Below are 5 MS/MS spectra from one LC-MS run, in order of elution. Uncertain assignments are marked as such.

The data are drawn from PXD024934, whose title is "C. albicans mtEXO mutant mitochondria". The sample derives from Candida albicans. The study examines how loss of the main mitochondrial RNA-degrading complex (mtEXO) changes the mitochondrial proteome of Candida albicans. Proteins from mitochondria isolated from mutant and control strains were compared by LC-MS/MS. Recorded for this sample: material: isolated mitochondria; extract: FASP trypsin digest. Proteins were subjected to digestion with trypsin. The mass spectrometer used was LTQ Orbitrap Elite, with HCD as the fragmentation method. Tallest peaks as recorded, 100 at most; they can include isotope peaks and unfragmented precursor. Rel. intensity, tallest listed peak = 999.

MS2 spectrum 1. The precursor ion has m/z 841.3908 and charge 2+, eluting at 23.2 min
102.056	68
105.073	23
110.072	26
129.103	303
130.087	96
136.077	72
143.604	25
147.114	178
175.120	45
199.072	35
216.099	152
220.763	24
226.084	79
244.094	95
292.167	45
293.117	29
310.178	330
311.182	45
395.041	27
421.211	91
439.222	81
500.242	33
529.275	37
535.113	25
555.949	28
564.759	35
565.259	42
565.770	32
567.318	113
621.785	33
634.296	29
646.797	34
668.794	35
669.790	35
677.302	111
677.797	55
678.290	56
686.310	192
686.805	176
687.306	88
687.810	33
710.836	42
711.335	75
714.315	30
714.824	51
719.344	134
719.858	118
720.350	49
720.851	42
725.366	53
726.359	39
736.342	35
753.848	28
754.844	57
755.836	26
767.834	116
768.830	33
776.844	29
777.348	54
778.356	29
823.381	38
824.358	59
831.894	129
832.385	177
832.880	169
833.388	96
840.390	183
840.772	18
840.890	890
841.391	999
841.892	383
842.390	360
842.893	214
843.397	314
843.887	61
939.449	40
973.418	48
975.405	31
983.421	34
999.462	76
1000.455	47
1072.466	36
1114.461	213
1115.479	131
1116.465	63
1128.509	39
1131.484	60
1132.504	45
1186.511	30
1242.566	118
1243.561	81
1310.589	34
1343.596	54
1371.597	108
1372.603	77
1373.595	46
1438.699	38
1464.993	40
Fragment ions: 147.114: y1 | 310.178: y2 | 439.222: y3 | 567.318: y4 | 719.344: y11²⁺ | 244.094: b2 | 725.366: b6 | 1114.461: b9 | 1242.566: b10 | 621.785: b10²⁺ | 1371.597: b11 | 686.310: b11²⁺ | 767.834: b12²⁺ | 129.103: y1-H2O | 130.087: y1-NH3 | 292.167: y2-H2O | 421.211: y3-H2O | 710.836: y11-NH3²⁺ | 226.084: b2-H2O | 677.302: b11-H2O²⁺ | 216.099: a2 | 831.894: prec-H2O²⁺ | 832.385: prec-NH3²⁺ | 840.890: prec²⁺ | 293.117: int. EY | 102.056: imm E | 136.077: imm Y | 311.182: y2 M+1 | 686.805: b11²⁺ M+1 | 687.306: b11²⁺ M+2 | 687.810: b11²⁺ M+3 | 711.335: y11-NH3²⁺ M+1 | 832.880: prec-NH3²⁺ M+1 | 833.388: prec-NH3²⁺ M+2 | 841.391: prec²⁺ M+1 | 841.892: prec²⁺ M+2 | 842.390: prec²⁺ M+3 | 1243.561: b10 M+1 | 1372.603: b11 M+1 | 1373.595: b11 M+2
Candidate peptides:
1. NEPLRDC(+57.02)NDKEYK picked at isotope +1 (prob. 0.99)
Source protein: Sphingolipid transporter (NCR1, A0A1D8PFW9)
Organism: Candida albicans

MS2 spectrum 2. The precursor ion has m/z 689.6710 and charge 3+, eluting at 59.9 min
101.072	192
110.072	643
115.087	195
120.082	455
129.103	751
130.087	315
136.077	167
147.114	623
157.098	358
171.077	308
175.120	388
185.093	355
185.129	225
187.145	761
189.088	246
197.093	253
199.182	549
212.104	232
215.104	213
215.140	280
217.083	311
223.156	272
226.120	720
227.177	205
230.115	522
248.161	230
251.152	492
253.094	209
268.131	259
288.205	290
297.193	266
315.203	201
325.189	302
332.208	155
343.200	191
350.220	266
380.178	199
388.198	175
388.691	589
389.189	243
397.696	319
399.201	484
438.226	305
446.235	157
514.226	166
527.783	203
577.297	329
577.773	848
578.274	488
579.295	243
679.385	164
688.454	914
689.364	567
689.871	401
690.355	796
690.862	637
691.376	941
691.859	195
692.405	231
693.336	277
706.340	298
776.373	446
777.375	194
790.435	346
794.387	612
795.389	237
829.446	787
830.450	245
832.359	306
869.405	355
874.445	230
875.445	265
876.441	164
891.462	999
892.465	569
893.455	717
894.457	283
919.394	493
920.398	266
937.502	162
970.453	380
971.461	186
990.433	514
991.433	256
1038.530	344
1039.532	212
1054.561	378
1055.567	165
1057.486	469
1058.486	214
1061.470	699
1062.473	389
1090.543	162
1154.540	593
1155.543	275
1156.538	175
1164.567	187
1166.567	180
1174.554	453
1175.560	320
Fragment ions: 147.114: y1 | 399.201: y3 | 514.226: y4 | 832.359: y7 | 919.394: y8 | 990.433: y9 | 1061.470: y10 | 1174.554: y11 | 251.152: b2 | 350.220: b3 | 579.295: b5 | 693.336: b6 | 794.387: b7 | 397.696: b7²⁺ | 893.455: b8 | 129.103: y1-H2O | 130.087: y1-NH3 | 332.208: b3-H2O | 776.373: b7-H2O | 388.691: b7-H2O²⁺ | 875.445: b8-H2O | 438.226: b8-H2O²⁺ | 223.156: a2 | 212.104: int. AAS-H2O | 230.115: int. AAS | 343.200: int. IAAS | 110.072: imm H | 120.082: imm F | 389.189: b7-H2O²⁺ M+1 | 777.375: b7-H2O M+1 | 795.389: b7 M+1 | 876.441: b8-H2O M+1 | 894.457: b8 M+1 | 920.398: y8 M+1 | 991.433: y9 M+1 | 1062.473: y10 M+1 | 1175.560: y11 M+1
Candidate peptides:
1. HLVNN(+0.98)NTVIAASGNFDHDK (prob. 0.50)
2. HLVN(+0.98)NNTVIAASGNFDHDK (prob. 0.30)
3. HLVNNN(+0.98)TVIAASGNFDHDK (prob. 0.20)
Source protein: Cytochrome b-c1 complex reductase subunit, mitochondrial (COR1, A0A1D8PP59)
Organism: Candida albicans

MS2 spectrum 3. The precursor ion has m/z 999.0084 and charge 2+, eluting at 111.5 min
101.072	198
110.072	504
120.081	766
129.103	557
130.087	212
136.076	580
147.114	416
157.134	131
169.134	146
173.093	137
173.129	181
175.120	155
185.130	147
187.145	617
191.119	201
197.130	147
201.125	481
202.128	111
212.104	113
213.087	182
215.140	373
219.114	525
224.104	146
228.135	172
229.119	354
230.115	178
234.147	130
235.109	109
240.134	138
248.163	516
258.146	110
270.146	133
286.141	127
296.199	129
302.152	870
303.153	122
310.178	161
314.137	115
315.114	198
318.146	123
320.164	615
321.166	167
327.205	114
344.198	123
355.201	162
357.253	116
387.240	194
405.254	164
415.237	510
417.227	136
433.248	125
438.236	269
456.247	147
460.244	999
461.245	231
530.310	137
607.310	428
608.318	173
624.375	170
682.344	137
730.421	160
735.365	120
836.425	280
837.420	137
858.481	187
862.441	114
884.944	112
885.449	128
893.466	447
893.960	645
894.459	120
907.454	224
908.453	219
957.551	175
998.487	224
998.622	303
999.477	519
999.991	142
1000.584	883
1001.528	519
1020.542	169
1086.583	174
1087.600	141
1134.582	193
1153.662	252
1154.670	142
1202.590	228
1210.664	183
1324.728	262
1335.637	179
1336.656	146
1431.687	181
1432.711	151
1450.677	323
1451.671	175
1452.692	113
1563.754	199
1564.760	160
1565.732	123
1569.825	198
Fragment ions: 147.114: y1 | 248.163: y2 | 460.244: y4 | 607.310: y5 | 735.365: y6 | 836.425: y7 | 907.454: y8 | 1020.542: y9 | 1134.582: y10 | 1335.637: y12 | 1450.677: y13 | 1563.754: y14 | 219.114: b2 | 320.164: b3 | 433.248: b4 | 862.441: b8 | 129.103: y1-H2O | 130.087: y1-NH3 | 302.152: b3-H2O | 415.237: b4-H2O | 191.119: a2 | 405.254: a4 | 314.137: int. PDT | 456.247: int. IIDN | 101.072: imm Q | 120.081: imm F | 303.153: b3-H2O M+1 | 321.166: b3 M+1 | 461.245: y4 M+1 | 608.318: y5 M+1 | 908.453: y8 M+1 | 1451.671: y13 M+1 | 1564.760: y14 M+1
Candidate peptides:
1. FATIIDNSNLATQFPDTK picked at isotope +1 (prob. 0.99)
Source protein: Ribosome assembly protein 1 (RIA1, Q59WB7)
Organism: Candida albicans

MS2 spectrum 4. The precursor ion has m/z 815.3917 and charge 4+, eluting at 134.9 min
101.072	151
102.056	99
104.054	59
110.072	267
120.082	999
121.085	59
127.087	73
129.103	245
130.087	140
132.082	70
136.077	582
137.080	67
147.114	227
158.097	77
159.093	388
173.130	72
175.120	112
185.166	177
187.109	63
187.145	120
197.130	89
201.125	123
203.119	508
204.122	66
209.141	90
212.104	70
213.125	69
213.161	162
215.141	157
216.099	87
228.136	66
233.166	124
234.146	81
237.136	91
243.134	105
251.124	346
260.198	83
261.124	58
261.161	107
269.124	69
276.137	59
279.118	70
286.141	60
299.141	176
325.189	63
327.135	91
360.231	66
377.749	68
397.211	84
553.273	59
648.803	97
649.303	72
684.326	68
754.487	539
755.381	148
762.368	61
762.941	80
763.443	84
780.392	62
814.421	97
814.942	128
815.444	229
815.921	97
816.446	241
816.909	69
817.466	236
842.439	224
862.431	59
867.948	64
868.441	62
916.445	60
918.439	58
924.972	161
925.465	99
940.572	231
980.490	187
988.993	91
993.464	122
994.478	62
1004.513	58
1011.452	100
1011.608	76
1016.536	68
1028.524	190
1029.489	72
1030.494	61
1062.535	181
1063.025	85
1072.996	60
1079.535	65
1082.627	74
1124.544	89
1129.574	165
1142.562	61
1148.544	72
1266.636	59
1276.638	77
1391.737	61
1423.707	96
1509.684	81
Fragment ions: 147.114: y1 | 234.146: y2 | 397.211: y3 | 1029.489: y8 | 279.118: b2 | 129.103: y1-H2O | 130.087: y1-NH3 | 251.124: a2 | 269.124: int. GPN | 325.189: int. PNL | 101.072: imm Q | 102.056: imm E | 104.054: imm M | 110.072: imm H | 120.082: imm F | 136.077: imm Y | 121.085: imm F M+1 | 137.080: imm Y M+1 | 1030.494: y8 M+1
Candidate peptides:
1. FMGPNLTSIHEIETDHQYLFQEIDYSK picked at isotope +3 (prob. 0.25)
2. FMGPN(+0.98)LTSIHEIETDHQYLFQEIDYSK picked at isotope +2 (prob. 0.15)
3. FMGPNLTSIHEIETDHQ(+0.98)YLFQEIDYSK picked at isotope +2 (prob. 0.15)

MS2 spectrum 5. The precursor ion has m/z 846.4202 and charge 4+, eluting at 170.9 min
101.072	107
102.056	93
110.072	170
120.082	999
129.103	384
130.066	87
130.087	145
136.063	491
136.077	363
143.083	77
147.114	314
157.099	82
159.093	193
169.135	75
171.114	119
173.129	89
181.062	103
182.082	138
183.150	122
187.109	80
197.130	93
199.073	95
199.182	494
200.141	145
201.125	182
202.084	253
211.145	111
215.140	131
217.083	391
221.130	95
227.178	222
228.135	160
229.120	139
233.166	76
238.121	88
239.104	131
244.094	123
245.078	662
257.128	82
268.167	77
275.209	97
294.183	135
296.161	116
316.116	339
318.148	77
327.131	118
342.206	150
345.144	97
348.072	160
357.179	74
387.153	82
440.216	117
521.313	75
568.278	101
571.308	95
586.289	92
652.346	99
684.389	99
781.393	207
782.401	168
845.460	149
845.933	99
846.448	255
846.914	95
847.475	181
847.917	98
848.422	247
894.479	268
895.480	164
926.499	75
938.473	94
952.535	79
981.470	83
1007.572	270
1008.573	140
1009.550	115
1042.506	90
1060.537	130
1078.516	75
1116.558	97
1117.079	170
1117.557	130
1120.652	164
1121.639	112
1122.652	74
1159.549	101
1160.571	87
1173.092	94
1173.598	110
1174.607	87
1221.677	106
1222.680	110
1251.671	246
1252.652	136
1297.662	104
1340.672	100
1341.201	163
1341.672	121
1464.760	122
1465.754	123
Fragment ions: 147.114: y1 | 275.209: y2 | 926.499: y7 | 1251.671: y10 | 1465.754: y12 | 1116.558: y19²⁺ | 1173.092: y20²⁺ | 1340.672: y23²⁺ | 245.078: b2 | 316.116: b3 | 387.153: b4 | 129.103: y1-H2O | 130.087: y1-NH3 | 217.083: a2 | 342.206: int. IVE | 345.144: int. AASN(+0.98) | 102.056: imm E | 110.072: imm H | 120.082: imm F | 1173.598: y20²⁺ M+1
Candidate peptides:
1. DEAASN(+0.98)ISTFLNSSIVEHDVPVEFFEDLKK picked at isotope +1 (prob. 0.55)
2. DEAASNISTFLN(+0.98)SSIVEHDVPVEFFEDLKK picked at isotope +1 (prob. 0.25)
3. DEAASNISTFLNSSIVEHDVPVEFFEDLKK picked at isotope +2 (prob. 0.10)
Source protein: Elongation factor 3 (CEF3, P25997)
Organism: Candida albicans